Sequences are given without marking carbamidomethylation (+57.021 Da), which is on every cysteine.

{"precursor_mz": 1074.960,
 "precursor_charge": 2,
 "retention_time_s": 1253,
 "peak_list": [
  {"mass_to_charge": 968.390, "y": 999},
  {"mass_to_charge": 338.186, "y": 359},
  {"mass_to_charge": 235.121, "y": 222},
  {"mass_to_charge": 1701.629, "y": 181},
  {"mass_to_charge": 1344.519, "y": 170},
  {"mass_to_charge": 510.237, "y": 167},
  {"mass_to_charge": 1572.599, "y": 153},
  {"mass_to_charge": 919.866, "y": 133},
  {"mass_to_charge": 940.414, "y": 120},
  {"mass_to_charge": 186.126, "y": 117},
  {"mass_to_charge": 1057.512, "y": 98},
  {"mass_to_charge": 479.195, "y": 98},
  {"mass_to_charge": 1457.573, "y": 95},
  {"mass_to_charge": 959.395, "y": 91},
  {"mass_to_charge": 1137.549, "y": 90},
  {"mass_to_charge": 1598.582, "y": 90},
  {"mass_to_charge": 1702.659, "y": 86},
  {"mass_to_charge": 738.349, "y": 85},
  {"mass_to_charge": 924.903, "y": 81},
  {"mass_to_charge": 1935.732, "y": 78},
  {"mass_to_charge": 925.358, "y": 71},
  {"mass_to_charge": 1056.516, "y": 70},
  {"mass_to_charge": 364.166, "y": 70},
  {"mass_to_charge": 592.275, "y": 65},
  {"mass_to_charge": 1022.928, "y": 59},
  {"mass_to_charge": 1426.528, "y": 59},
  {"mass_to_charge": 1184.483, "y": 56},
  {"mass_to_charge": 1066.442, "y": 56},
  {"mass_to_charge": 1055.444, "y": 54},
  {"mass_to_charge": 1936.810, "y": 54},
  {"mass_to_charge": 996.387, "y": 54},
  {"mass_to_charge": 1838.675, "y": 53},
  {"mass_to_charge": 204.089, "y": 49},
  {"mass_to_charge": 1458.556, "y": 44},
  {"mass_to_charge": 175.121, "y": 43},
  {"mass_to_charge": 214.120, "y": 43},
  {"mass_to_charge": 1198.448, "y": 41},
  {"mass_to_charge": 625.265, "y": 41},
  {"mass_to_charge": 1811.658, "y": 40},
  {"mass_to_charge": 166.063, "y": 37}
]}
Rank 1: NVPHEDICEDSDIDGDYR
Confidence: 0.99
Alternatives: none
Theoretical neutral mass: 2147.8702 Da | Matched intensity: 71% | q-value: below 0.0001 | Source protein: Importin subunit alpha-3 (KPNA4, O00629) | Location: 50-67 | Species: Homo sapiens | Measured neutral mass: 2147.905 Da | Order taken from the database: N1-V2, H4-E5, S11-D12, G15-D16
Assignments: y1 at 175.121 | y2 at 338.186 | y4 at 510.237 | y5 at 625.265 | y6 at 738.349 | y8 at 940.414 | y9 at 1055.444 | y10 at 1184.483 | y11 at 1344.519 | y12 at 1457.573 | y13 at 1572.599 | y15 2+ at 919.866 | y16 2+ at 968.390 | b2 at 214.120 | y16-H2O 2+ at 959.395 | a2 at 186.126 | p-NH3 2+ at 1066.442 | internal PH at 235.121 | internal PHE at 364.166 | internal PHED at 479.195 | internal PHEDI at 592.275

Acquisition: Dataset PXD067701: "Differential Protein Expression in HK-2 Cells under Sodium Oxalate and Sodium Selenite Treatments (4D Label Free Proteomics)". The sample is from Homo sapiens. Recorded for this sample: strain: HK-2; material: cells; treatment: sodium oxalate. Digestion: trypsin. Which instrument and fragmentation? Q Exactive and HCD.